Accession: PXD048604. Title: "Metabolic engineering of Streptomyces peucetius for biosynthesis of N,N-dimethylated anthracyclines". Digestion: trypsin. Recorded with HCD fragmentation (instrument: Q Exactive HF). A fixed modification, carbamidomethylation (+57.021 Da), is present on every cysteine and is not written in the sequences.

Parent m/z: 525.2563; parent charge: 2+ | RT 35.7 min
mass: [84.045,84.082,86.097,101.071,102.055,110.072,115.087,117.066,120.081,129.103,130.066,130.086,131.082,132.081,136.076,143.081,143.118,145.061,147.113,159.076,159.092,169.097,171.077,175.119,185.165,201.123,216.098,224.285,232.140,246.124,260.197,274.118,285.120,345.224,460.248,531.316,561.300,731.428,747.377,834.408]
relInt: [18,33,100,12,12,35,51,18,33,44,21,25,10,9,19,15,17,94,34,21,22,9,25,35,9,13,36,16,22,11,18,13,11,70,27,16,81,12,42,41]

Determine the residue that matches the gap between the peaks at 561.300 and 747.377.
Gap 186.077: tryptophan (W), residue mass 186.079.

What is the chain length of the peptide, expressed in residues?
Length: 10 residues.

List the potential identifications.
{"SGASWTDIGR": 0.99}

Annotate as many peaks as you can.
L/I immonium 86.10, a2 117.07, internal AS-CO 131.08, b2 145.06, internal AS 159.08, W immonium 159.09, y1 175.12, b3 216.10, y2 232.14, internal SW-CO 246.12, internal SW 274.12, b4-H2O 285.12, y3 345.22, y4 460.25, y5 561.30, y6 747.38, y7 834.41

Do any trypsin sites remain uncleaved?
No missed cleavages.